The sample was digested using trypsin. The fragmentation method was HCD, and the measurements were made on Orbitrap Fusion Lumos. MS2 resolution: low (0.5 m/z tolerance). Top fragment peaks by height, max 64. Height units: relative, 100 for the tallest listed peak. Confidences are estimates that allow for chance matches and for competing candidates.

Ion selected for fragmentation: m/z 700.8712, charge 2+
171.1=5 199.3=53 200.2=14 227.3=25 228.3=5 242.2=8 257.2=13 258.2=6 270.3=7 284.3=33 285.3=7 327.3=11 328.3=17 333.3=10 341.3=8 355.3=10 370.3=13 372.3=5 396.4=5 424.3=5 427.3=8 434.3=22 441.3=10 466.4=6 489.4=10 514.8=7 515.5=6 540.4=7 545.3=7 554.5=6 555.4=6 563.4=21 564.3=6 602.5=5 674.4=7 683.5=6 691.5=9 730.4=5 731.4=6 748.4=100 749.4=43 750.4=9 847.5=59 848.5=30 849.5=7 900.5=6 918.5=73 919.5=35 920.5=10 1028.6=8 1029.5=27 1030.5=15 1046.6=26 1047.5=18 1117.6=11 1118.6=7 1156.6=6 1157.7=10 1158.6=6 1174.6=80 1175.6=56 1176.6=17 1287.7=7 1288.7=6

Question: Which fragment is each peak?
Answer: y4 (434.3), y5 +E (563.4), y6 +Q (691.5), y7 +G (748.4), y8 +V (847.5), y8²⁺ (424.3), y9 +A (918.5), y10 +Q (1046.6), y11 +A (1117.6), y12 +G (1174.6), y13 +L (1287.7), b2 +IL (227.3), b3 +G (284.3), b4 +A (355.3), b6 +QA (554.5), y5-H2O (545.3), y6-NH3 (674.4), y7-H2O (730.4), y7-NH3 (731.4), y9-H2O (900.5), y10-H2O (1028.6), y10-NH3 (1029.5), y12-H2O (1156.6), y12-NH3 (1157.7), b5-NH3 (466.4), a2 (199.3), a4 (327.3), y5 isotope (564.3), y7 isotope (749.4), y8 isotope (848.5), y9 isotope (919.5), y10-NH3 isotope (1030.5), y10 isotope (1047.5), y11 isotope (1118.6), y12-NH3 isotope (1158.6), y12 isotope (1175.6), y13 isotope (1288.7)

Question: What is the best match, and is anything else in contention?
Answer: ILGAQAVGQEGTEK (99%)

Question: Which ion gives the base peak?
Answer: The peak at m/z 748.4 belongs to y7, i.e. the last 7 residues (GQEGTEK), charge 1+.